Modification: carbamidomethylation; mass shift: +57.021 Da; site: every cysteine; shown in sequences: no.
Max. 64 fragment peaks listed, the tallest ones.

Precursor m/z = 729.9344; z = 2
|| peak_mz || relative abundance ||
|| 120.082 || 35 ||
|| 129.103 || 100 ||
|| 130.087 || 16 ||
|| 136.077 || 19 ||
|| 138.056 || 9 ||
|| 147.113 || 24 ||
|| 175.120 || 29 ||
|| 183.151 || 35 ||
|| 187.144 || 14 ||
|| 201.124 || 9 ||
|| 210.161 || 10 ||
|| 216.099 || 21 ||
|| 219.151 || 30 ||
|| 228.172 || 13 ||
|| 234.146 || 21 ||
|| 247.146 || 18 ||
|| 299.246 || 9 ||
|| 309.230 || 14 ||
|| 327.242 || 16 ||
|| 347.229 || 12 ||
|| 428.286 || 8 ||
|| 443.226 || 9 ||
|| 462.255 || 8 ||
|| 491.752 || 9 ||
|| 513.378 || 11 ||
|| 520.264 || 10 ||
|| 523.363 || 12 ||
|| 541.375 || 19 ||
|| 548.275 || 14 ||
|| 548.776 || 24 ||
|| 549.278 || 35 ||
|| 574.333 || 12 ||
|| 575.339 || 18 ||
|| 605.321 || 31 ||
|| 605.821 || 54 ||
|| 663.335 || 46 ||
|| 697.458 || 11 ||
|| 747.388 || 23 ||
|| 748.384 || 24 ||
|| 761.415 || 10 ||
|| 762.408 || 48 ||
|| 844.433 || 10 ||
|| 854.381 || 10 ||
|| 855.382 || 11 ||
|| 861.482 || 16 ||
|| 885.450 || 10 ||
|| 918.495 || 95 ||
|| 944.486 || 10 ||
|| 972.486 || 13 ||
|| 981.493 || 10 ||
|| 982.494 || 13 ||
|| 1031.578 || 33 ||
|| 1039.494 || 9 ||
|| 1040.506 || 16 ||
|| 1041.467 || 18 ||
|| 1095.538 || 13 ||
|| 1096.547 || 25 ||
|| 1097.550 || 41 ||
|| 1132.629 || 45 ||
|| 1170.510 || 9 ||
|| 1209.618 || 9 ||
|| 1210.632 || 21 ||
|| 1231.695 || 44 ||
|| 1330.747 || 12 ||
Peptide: KVVTIGVVGGSDLSK, 0.99
Modified residues: none | Molecular formula: C64H115N17O21 | Precursor mass error: +6.1 ppm | Cleavages seen: 13 of 14 | Measured neutral mass: 1457.854 Da
Fragment matches:
mz,ion
129.103,y1-H2O
130.087,y1-NH3
147.113,y1
201.124,VT internal
210.161,b2-H2O
228.172,b2
234.146,y2
299.246,a3
309.230,b3-H2O
327.242,b3
347.229,y3
428.286,b4
462.255,y4
513.378,a5
523.363,b5-H2O
541.375,b5
549.278,y5
663.335,y7
697.458,b7
762.408,y8
844.433,y9-NH3
861.482,y9
918.495,y10
1031.578,y11
1132.629,y12
1231.695,y13
1330.747,y14

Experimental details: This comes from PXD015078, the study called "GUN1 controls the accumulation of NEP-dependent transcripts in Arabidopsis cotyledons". Organism of origin: Arabidopsis thaliana. Experimental condition: strain: Col-0; genotype: wild type; material: seedlings (cotyledons); treatment: lincomycin; time: 6 days after sowing; extract: soluble protein fraction. Protease used: trypsin. The measurements were made on Q Exactive.